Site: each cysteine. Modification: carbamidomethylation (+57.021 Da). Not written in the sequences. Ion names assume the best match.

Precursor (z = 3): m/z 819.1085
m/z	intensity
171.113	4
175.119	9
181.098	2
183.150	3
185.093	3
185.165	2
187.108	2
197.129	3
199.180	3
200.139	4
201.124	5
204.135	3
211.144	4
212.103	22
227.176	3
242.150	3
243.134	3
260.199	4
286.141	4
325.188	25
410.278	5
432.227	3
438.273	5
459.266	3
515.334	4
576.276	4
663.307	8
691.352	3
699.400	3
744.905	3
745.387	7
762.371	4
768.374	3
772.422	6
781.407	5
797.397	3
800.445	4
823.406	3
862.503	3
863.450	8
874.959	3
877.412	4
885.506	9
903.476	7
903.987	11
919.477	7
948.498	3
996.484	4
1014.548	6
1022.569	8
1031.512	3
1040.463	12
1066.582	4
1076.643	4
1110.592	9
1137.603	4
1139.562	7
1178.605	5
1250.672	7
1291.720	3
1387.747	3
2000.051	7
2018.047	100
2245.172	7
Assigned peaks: 175.119 y1 +R, 515.334 y4 +LNL, 772.422 y6 +QE, 885.506 y7 +L, 1022.569 y8 +H, 1137.603 y9 +D, 1250.672 y10 +L, 1387.747 y11 +H, 744.905 y12(2+) +T, 874.959 y14(2+) +IF, 903.476 y15(2+) +G, 2018.047 y17 +PD, 2245.172 y19 +NL, 211.144 b2 +IP, 325.188 b3 +N, 438.273 b4 +L, 2000.051 y17-H2O, 183.150 a2, 410.278 a4, 171.113 int GI, 212.103 int PN, 242.150 int LQ, 243.134 int EL, 286.141 int DGI
What it could be:
1. IPNLPDGIFTHLDHLQELNLR 99%
Modifications: none; Theoretical neutral mass: 2454.3019 Da; Mass error: +0.7 ppm; Taxon: Danio rerio

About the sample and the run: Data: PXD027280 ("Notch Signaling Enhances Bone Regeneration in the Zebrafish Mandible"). Source species: Danio rerio. Sample conditions: material: regenerating mandible tissue. Digest: trypsin. Data acquired on Q Exactive HF. Peaks come from MaxQuant's processed lists, in which most multiply charged fragments are given as 1+.